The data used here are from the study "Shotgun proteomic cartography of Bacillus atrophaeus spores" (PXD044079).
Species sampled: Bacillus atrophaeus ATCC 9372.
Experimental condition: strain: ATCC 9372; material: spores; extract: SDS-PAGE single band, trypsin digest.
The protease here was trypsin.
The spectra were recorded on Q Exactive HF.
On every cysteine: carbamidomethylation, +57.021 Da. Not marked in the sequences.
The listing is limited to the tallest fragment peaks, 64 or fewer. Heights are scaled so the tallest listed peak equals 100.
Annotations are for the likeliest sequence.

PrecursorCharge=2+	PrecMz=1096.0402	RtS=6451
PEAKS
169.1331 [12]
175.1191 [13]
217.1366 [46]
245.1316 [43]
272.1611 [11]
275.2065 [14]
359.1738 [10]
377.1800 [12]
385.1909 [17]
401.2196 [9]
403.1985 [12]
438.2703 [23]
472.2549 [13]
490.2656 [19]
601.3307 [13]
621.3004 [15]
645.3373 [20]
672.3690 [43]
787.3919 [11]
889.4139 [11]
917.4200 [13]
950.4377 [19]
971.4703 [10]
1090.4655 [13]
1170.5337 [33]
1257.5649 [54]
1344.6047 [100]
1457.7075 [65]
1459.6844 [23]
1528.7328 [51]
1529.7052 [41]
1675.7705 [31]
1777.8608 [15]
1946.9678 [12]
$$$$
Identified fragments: 275.2065 is y2, 438.2703 is y3, 601.3307 is y4, 672.3690 is y5, 787.3919 is y6, 1170.5337 is y9, 1257.5649 is y10, 1344.6047 is y11, 1457.7075 is y12, 1528.7328 is y13, 1675.7705 is y14, 1946.9678 is y17, 245.1316 is b2, 645.3373 is b6-H2O, 217.1366 is a2, 272.1611 is int(LGT), 377.1800 is int(GTFA), 403.1985 is int(MLGT)
Potential peptides: {"IMLGTFALSSGYYDAYYKK": "confident"}
Molecular formula: C104H151N21O29S | Calculated monoisotopic mass: 2190.0707 Da | Mass error: -2.2 ppm | Share of listed intensity explained: 70% | Cleavages seen: 12 of 18 | Protein: Glutamyl-tRNA(Gln) amidotransferase subunit A (gatA, A0ABM5LTF3) | Residues: 359-377 | Residues whose order the peaks leave open: I1-M2, L3-T5, G11-Y13